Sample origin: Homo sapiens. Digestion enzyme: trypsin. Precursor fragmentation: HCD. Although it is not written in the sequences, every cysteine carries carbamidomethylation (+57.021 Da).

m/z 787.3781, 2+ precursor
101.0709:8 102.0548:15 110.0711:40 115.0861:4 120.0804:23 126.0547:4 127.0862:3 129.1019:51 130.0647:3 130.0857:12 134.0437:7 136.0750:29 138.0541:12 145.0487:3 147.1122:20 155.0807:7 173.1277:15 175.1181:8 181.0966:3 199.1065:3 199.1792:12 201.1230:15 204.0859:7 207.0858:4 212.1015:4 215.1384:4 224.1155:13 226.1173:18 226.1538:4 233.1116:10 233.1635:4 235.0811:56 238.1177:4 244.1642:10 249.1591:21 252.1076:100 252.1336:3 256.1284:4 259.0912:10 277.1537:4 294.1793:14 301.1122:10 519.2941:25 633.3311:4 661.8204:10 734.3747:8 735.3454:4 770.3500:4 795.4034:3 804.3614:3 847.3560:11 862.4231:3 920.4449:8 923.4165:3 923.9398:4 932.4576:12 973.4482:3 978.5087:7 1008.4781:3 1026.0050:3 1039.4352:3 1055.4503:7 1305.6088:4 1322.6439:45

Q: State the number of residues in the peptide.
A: Residue count: 13.

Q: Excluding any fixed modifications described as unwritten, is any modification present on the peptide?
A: Nope.

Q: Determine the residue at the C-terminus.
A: The residue is lysine (K).

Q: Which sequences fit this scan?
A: NHPGTFWTNPQFK
Assignment confidence: 0.99
Close rivals: nothing close

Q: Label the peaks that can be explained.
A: 252.1076: b2 | 235.0811: b2-NH3 | 129.1019: y1-H2O | 1322.6439: y11 | 110.0711: imm. H | 519.2941: y4 | 120.0804: imm. F | 147.1122: y1 | 226.1173: PQ internal | 294.1793: y2 | 224.1155: a2 | 130.0857: y1-NH3 | 661.8204: y11 2+ | 920.4449: y7 | 101.0709: imm. Q | 734.3747: y6 | 1055.4503: b9 | 155.0807: PG internal | 238.1177: PGT-H2O internal | 212.1015: NP internal | 1305.6088: y11-NH3 | 277.1537: y2-NH3 | 256.1284: PGT internal | 633.3311: y5 | 923.4165: b8-H2O | 127.0862: PG-CO internal

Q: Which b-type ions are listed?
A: b2 and b9.

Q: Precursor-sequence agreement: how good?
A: Calc. m/z 787.3810, error -3.6 ppm.